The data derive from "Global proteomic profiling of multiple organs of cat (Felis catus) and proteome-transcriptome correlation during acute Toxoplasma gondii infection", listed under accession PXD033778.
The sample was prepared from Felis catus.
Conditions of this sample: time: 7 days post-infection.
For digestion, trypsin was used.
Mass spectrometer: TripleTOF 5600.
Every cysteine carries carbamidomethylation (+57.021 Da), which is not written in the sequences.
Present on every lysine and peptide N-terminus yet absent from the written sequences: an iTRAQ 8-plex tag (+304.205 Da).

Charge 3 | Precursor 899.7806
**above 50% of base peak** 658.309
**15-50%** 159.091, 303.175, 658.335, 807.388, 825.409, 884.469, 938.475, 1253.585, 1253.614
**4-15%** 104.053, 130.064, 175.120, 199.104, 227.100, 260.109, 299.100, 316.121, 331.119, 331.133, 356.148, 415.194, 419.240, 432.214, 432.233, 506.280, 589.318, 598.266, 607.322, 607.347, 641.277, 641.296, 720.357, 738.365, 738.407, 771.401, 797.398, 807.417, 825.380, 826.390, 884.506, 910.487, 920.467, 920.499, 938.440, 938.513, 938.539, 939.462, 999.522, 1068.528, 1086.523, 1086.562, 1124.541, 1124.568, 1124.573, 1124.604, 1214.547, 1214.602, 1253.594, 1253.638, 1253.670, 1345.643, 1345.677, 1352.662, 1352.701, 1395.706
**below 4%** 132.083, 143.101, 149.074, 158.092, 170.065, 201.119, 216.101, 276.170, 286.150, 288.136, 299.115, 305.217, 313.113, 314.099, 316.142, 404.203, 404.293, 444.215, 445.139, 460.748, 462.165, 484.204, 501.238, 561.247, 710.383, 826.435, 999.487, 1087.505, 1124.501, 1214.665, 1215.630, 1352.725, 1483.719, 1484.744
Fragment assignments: y1 +R 175.120, y2 +Q 303.175, y3 +E 432.214, y5 +PE 658.309, y6 +I 771.401, y7 +L 884.469, y8 +D 999.522, y9 +S 1086.523, y10 +Q 1214.602, y11 +M 1345.643, b3 +GGS 506.280, b4 +T 607.347, b5 +M 738.365, b6 +S 825.409, b7 +L 938.475, b8 +W 1124.573, b9 +E 1253.614, b10 +V 1352.701, b11 +M 1483.719, y1-17 158.092, y2-17 286.150, y3-17 415.194, y5-17 641.296, y9-18 1068.528, y18-18^2+ 1087.505, b4-18 589.318, b5-18 720.357, b6-18 807.388, b7-18 920.467, a5 710.383, int. PEE 356.148, int. MQSD 462.165, int. PEEQ 484.204, imm M 104.053, imm W 159.091
Top hit: GGSTMSLWEVMQSDLIPEEQR
Match probability: 99%
Mods: only the fixed ones
Formula: C108[13C]7H185N30[15N]O39S2
Calculated monoisotopic mass: 2696.3093 Da
Error: +4.0 ppm
Bonds covered: 17 of 20
Protein's organism: Felis catus